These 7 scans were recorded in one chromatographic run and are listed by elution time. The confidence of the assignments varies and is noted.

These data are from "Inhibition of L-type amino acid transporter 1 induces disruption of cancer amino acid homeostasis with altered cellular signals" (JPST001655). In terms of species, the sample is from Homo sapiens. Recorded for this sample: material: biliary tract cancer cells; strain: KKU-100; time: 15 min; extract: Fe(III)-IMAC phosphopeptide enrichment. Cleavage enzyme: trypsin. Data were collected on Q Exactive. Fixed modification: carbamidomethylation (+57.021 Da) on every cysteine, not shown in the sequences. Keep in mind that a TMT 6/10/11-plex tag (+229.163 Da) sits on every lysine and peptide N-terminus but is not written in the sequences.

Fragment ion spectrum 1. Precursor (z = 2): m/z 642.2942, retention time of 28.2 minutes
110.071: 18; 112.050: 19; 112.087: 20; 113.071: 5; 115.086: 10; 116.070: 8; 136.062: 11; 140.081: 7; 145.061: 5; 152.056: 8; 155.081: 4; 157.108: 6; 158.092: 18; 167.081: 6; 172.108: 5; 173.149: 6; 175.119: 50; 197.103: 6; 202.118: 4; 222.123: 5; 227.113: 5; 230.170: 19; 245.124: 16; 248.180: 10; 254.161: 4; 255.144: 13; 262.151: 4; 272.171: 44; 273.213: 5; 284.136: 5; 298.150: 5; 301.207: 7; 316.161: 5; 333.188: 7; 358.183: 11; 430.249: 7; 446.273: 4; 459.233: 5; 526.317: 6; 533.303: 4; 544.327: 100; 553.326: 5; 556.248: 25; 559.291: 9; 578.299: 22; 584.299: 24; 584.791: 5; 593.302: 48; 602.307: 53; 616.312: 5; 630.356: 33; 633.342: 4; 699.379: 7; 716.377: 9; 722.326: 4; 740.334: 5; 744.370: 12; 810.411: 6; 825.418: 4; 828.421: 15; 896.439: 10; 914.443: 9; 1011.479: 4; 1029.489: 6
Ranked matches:
1. AEEGQST(ph)PR (very likely)
What each peak is: 175.119 y1; 272.171 y2; 301.207 b1; 430.249 b2; 559.291 b3; 616.312 b4; 744.370 b5; 157.108 y1-H2O; 158.092 y1-NH3; 254.161 y2-H2O; 255.144 y2-NH3; 914.443 b7-H3PO4; 273.213 a1; 716.377 a5; 593.302 parent-H3PO4++; 112.087 imm R-NH3; 230.170 whole tag

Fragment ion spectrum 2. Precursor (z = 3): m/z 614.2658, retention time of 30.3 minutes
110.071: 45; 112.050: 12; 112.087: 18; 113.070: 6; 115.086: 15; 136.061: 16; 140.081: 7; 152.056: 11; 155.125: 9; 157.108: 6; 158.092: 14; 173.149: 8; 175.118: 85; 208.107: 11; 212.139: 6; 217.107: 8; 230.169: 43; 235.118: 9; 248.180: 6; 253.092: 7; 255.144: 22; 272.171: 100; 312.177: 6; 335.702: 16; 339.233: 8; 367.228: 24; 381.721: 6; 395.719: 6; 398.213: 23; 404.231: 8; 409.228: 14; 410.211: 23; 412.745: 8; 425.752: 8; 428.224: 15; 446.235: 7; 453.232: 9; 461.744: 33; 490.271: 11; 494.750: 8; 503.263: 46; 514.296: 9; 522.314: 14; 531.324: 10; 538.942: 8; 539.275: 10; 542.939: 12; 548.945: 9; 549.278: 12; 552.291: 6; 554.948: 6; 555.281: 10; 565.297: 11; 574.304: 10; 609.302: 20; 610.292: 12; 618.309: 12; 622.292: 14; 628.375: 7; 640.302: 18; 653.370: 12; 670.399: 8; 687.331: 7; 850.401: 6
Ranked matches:
1. HFRHDT(ph)PDSS(ph)PR (very likely)
What each peak is: 175.118 y1; 272.171 y2; 367.228 b1; 514.296 b2; 670.399 b3; 335.702 b3++; 404.231 b4++; 461.744 b5++; 157.108 y1-H2O; 158.092 y1-NH3; 255.144 y2-NH3; 428.224 y4-H3PO4; 640.302 y6-H3PO4; 653.370 b3-NH3; 395.719 b4-NH3++; 453.232 b5-NH3++; 503.263 b6-H3PO4++; 609.302 b8-H3PO4++; 339.233 a1; 253.092 int. HD; 110.071 imm H; 112.087 imm R-NH3; 230.169 whole tag

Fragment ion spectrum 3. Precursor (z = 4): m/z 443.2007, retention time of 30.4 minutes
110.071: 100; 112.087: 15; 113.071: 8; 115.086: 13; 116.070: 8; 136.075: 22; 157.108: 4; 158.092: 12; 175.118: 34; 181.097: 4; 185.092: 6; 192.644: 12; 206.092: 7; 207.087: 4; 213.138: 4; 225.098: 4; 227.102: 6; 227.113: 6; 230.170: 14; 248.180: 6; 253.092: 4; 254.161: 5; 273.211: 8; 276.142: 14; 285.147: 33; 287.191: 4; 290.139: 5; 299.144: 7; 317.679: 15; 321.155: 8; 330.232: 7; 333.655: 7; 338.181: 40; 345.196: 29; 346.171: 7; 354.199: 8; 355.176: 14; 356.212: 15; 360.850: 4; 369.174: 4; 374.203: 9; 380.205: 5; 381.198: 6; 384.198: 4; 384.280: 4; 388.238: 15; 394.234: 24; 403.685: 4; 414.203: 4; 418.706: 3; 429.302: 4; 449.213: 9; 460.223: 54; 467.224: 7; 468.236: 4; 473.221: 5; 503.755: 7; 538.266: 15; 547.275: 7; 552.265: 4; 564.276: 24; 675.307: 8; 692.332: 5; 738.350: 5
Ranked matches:
1. DDHS(ph)ASRQPEYR (near certain)
What each peak is: 175.118 y1; 338.181 y2; 467.224 y3; 564.276 y4; 692.332 y5; 468.236 y7++; 503.755 y8++; 345.196 b1; 460.223 b2; 299.144 b3++; 157.108 y1-H2O; 158.092 y1-NH3; 321.155 y2-NH3; 449.213 y3-H2O; 675.307 y5-NH3; 538.266 y9-H3PO4++; 290.139 b3-H2O++; 333.655 b4-H3PO4++; 369.174 b5-H3PO4++; 418.706 parent-H3PO4++++; 225.098 int. DH-CO; 227.102 int. PE; 253.092 int. DH; 110.071 imm H; 112.087 imm R-NH3; 136.075 imm Y; 230.170 whole tag

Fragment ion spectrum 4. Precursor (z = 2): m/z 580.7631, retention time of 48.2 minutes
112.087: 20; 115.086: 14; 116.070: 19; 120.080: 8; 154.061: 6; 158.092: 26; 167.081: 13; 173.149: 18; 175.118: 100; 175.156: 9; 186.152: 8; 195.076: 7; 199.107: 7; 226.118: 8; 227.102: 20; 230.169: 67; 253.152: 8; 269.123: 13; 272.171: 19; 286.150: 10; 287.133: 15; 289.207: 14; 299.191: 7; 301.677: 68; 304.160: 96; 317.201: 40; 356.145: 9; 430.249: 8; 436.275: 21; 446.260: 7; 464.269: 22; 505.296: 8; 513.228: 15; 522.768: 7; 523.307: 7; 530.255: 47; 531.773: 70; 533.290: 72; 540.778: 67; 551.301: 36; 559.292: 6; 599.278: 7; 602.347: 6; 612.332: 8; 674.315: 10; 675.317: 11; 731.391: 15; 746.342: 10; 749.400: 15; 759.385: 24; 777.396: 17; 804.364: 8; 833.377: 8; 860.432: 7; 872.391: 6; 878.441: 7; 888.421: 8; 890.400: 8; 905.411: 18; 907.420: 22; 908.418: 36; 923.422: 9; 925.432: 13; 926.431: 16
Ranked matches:
1. SFS(ph)PEER (near certain)
What each peak is: 175.118 y1; 304.160 y2; 530.255 y4; 317.201 b1; 464.269 b2; 158.092 y1-NH3; 286.150 y2-H2O; 287.133 y2-NH3; 513.228 y4-NH3; 599.278 y5-H3PO4; 746.342 y6-H3PO4; 446.260 b2-H2O; 533.290 b3-H3PO4; 759.385 b5-H3PO4; 888.421 b6-H3PO4; 289.207 a1; 436.275 a2; 531.773 parent-H3PO4++; 199.107 int. PE-CO; 227.102 int. PE; 356.145 int. PEE; 112.087 imm R-NH3; 120.080 imm F; 230.169 whole tag

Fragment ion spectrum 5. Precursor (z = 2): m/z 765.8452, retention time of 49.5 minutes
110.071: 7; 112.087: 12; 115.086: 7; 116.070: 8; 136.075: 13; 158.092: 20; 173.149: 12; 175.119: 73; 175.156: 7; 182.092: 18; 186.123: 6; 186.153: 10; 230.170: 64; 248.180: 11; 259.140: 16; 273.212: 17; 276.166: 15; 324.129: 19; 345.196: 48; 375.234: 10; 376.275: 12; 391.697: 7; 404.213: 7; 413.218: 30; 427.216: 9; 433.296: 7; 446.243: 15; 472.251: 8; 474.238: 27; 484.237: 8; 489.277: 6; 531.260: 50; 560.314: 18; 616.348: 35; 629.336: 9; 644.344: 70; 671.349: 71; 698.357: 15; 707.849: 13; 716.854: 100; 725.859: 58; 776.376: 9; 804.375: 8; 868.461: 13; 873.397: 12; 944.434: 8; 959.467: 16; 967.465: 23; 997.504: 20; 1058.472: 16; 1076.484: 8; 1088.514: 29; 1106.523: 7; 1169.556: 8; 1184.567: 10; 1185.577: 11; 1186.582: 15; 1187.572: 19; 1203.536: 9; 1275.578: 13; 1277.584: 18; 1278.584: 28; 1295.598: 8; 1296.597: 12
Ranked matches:
1. DEGLCS(ph)ANVTR (near certain)
What each peak is: 175.119 y1; 276.166 y2; 375.234 y3; 489.277 y4; 560.314 y5; 345.196 b1; 474.238 b2; 531.260 b3; 644.344 b4; 804.375 b5; 158.092 y1-NH3; 259.140 y2-NH3; 472.251 y4-NH3; 629.336 y6-H3PO4; 959.467 y9-H3PO4; 1088.514 y10-H3PO4; 873.397 b6-H3PO4; 944.434 b7-H3PO4; 1058.472 b8-H3PO4; 446.243 a2; 616.348 a4; 776.376 a5; 716.854 parent-H3PO4++; 112.087 imm R-NH3; 230.170 whole tag

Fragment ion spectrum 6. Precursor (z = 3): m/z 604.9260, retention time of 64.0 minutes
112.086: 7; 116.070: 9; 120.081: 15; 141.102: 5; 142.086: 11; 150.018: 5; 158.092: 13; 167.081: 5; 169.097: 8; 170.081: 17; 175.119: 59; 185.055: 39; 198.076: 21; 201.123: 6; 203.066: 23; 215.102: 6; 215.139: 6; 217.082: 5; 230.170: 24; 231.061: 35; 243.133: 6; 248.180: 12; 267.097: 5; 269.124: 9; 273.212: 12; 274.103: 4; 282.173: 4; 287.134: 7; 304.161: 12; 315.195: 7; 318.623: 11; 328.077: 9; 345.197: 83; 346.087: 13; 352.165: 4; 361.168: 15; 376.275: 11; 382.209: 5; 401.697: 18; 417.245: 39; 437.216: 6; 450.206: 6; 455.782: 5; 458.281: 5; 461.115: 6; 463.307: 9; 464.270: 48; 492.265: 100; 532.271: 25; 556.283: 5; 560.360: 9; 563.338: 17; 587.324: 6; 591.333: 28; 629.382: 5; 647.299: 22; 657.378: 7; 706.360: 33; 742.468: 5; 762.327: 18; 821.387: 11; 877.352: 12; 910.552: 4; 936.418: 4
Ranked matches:
1. DFVDDDDDDDLER (near certain)
What each peak is: 175.119 y1; 304.161 y2; 417.245 y3; 532.271 y4; 647.299 y5; 762.327 y6; 877.352 y7; 345.197 b1; 492.265 b2; 591.333 b3; 706.360 b4; 821.387 b5; 936.418 b6; 158.092 y1-NH3; 287.134 y2-NH3; 464.270 a2; 563.338 a3; 203.066 int. DD-CO; 215.102 int. VD; 215.139 int. LE-CO; 231.061 int. DD; 243.133 int. LE; 346.087 int. DDD; 461.115 int. DDDD; 112.086 imm R-NH3; 120.081 imm F; 230.170 whole tag

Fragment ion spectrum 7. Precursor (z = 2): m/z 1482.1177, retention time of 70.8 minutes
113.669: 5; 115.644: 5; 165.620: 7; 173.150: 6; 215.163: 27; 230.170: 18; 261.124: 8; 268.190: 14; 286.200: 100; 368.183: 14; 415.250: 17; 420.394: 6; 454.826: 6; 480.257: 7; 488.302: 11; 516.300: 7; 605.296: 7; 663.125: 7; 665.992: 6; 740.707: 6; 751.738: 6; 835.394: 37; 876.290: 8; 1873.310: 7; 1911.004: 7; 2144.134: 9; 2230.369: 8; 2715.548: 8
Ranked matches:
1. GQTPLT(ph)EGSEDLDGHS(ph)DPEESFAR (long shot)
2. GQTPLTEGS(ph)EDLDGHS(ph)DPEESFAR (long shot)
3. GQTPLT(ph)EGS(ph)EDLDGHSDPEESFAR (long shot)
What each peak is (top candidate): 480.257 y4; 835.394 y7; 415.250 b2; 516.300 b3; 488.302 a3; 230.170 whole tag